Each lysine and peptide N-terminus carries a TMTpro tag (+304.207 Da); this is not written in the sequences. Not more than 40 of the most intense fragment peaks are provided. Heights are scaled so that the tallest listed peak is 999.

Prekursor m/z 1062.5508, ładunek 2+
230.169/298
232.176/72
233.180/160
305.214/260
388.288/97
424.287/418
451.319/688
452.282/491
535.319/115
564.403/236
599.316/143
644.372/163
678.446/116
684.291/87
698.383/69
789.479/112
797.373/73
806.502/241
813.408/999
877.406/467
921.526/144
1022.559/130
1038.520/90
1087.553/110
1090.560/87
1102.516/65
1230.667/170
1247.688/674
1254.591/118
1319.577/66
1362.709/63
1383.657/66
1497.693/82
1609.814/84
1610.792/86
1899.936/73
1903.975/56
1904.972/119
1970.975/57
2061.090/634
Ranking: {"FM(ox)YDPQTDQNIK": 0.99}
Molecular formula: C82[13C]14H148N18[15N]4O29S; Share of listed intensity explained: 70%; Source protein: Ubiquitin carboxyl-terminal hydrolase 7 (Usp7, Q6A4J8); Protein positions: 410-421; Residues whose order the peaks leave open: P5-Q6
Marked peaks: 305.214: cleaved tag; 424.287: a1; 451.319: y1; 452.282: b1; 535.319: b2-CH4SO; 564.403: y2; 599.316: b2; 678.446: y3; 684.291: internal-PQTDQN; 698.383: b3-CH4SO; 789.479: y4-NH3; 806.502: y4; 813.408: b4-CH4SO; 877.406: b4; 921.526: y5; 1038.520: b6-CH4SO; 1102.516: b6; 1230.667: y8-NH3; 1247.688: y8; 1254.591: b8-CH4SO; 1362.709: y9

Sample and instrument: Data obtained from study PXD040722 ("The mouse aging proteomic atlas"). Taxon: Mus musculus. Tissue pulverised in liquid nitrogen; whole-tissue lysate in Laemmli buffer or low-soluble fraction after SDS/water washes; S-Trap trypsin digestion, TMT16plex labelling, high-pH RP fractionation; nano-LC C18 on Orbitrap Fusion Lumos, positive DDA. The sample: strain: C57BL/6J; genotype: wild type; mixed in run: ages 6, 15, 24 and 30 months. Proteolytic enzyme: trypsin. The data come from Orbitrap Fusion Lumos.